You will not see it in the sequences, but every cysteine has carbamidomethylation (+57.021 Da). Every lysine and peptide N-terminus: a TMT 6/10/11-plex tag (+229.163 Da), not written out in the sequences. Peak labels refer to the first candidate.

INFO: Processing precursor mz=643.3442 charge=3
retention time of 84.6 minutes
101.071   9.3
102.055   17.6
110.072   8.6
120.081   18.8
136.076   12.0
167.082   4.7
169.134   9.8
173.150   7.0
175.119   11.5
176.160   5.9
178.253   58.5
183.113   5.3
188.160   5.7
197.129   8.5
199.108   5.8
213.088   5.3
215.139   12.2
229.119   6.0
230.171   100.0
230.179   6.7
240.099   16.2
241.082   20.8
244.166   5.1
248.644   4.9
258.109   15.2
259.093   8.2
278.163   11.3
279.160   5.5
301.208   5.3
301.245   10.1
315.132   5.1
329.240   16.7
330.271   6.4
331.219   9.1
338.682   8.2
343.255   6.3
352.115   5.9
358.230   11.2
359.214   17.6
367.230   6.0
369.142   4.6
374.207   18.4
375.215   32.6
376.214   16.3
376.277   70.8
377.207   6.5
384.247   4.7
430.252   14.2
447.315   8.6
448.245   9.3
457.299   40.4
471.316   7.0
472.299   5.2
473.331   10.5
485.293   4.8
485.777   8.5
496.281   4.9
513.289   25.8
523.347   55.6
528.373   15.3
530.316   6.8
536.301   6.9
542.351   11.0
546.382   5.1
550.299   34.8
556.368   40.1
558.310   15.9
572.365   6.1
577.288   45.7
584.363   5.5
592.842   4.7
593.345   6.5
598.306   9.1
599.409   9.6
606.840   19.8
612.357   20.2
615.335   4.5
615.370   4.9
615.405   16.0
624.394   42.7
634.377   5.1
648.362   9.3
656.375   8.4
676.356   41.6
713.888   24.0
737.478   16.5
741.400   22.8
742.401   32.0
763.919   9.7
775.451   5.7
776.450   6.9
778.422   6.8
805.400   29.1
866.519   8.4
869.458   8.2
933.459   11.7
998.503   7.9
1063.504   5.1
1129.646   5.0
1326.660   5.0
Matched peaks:
230.17,whole tag
376.28,y1
523.35,y2
577.29,b3
624.39,y3
676.36,b4
805.40,b5
513.29,b3-CH4SO
741.40,b5-CH4SO
612.36,b4-CH4SO
120.08,immonium F
102.06,immonium E
737.48,y4
933.46,b6
648.36,a4
448.25,b2
101.07,immonium Q
866.52,y5
869.46,b6-CH4SO
998.50,b7-CH4SO
377.21,b1
384.25,b2-CH4SO
Top hit: M[Oxidation]AEVEQEELTFK (confidence 99%)
Theoretical neutral mass: 1927.0014 Da
Share of listed intensity explained: 40%
Bond coverage: 11 of 11
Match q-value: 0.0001
Measured neutral mass: 1927.011 Da

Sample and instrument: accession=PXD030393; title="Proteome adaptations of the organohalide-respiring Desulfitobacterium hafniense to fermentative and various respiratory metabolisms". Biological source: Desulfitobacterium hafniense DCB-2. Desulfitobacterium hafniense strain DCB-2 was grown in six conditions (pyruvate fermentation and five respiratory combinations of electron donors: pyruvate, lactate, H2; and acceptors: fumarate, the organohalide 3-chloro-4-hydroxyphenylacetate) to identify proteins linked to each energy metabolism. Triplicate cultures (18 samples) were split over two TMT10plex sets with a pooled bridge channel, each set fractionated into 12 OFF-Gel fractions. Experimental condition: strain: DCB-2; material: cells; extract: OFF-Gel peptide fraction; fraction: 01. The digesting enzyme was trypsin. Spectra were recorded on Orbitrap Fusion Lumos using HCD fragmentation.